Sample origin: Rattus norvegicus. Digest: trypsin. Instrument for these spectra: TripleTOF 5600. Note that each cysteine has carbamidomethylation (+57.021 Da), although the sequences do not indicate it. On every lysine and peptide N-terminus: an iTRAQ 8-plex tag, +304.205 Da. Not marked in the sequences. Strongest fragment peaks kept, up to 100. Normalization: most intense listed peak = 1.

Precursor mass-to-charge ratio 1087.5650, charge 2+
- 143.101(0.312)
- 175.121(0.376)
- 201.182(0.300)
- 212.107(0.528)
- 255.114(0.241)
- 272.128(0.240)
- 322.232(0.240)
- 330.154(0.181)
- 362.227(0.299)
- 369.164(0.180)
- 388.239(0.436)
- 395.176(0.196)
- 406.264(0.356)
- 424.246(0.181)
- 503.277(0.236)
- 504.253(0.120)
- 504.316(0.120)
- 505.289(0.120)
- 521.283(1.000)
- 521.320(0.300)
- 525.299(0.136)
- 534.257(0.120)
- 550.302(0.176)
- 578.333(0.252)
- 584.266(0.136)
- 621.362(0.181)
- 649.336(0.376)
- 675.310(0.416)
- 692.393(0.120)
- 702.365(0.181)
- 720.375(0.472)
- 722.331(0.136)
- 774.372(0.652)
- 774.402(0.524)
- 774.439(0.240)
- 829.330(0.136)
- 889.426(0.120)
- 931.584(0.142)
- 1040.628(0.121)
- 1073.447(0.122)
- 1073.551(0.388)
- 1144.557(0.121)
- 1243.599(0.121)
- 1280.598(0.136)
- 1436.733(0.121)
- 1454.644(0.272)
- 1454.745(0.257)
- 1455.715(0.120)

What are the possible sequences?
#1 TDGAAPNVAPSDVGGGGGTNR (very high)

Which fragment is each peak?
y1 175.121
b1 406.264
b2-H2O 503.277
y5 504.253
b2 521.283
b4 649.336
y8 675.310
b5-H2O 702.365
b5 720.375
y9 774.372
y10 889.426
y13 1144.557
y14 1243.599